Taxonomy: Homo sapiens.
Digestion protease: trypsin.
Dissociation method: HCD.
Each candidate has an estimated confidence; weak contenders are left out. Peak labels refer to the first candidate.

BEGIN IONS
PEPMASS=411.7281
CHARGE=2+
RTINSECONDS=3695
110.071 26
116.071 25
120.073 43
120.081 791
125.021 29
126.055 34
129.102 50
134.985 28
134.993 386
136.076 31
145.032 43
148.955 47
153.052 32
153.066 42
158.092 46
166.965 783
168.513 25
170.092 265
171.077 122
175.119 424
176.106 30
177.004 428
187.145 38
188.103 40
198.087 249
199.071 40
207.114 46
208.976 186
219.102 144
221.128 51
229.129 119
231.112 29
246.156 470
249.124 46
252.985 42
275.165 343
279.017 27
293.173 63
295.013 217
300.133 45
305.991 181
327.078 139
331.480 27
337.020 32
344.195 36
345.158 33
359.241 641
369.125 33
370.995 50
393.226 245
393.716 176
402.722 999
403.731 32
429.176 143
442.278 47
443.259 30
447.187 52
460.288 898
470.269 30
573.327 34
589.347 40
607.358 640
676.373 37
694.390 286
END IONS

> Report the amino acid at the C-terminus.
Arginine, R.

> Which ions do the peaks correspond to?
y_1 +R 175.12
y_2 +A 246.16
y_3 +L 359.24
y_4 +T 460.29
y_5 +F 607.36
y_6 +S 694.39
y_1-NH3 158.09
y_2-NH3 229.13
y_4-H2O 442.28
y_4-NH3 443.26
y_5-H2O 589.35
y_6-H2O 676.37
b_2-H2O 198.09
b_2-NH3 199.07
b_3-H2O 345.16
b_4-NH3 447.19
a_2 188.10
p-H2O 2+ 402.72
internal FT-CO 221.13
internal FT-H2O 231.11
internal FT 249.12
Imm-F 120.08

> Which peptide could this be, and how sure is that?
QSFTLAR, firm

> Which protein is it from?
Carbohydrate sulfotransferase 6 (CHST6, Q9GZX3), residues 156 to 162.

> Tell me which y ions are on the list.
y1, y2, y3, y4, y5 and y6.

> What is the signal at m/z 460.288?
The peak at m/z 460.288 is the ion y_4, which here means the last 4 residues (TLAR), charge 1+.